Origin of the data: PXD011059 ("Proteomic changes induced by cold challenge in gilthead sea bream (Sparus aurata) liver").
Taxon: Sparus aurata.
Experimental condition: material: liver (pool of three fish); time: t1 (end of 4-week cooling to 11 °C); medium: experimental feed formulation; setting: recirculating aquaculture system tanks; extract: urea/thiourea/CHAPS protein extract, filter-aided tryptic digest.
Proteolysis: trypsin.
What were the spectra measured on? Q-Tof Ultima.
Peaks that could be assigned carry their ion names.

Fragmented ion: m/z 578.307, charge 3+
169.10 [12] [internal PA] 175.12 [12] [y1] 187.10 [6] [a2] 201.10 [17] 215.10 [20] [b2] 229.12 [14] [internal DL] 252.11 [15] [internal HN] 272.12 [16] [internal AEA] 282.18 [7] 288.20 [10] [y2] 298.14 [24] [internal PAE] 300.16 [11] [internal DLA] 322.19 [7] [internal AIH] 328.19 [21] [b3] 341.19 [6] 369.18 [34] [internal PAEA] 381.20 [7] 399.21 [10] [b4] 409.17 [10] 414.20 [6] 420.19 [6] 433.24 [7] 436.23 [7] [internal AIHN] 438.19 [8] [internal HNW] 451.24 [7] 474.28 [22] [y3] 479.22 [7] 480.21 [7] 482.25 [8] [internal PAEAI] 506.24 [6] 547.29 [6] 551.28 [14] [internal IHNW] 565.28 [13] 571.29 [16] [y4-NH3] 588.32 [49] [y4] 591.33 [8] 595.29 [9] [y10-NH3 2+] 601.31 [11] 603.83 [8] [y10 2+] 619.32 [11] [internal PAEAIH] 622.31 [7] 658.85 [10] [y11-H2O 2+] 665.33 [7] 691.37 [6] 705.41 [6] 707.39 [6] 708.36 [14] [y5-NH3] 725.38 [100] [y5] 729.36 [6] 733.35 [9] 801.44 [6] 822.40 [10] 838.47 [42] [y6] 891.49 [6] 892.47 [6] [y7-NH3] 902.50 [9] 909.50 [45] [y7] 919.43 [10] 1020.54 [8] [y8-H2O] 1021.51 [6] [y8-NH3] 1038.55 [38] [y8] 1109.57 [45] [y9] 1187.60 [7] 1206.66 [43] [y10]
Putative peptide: VDLAQPAEAIHNWIR (99%)
Matched intensity: 76% | Bonds covered: 13 of 14 | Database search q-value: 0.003 | Species: Sparus aurata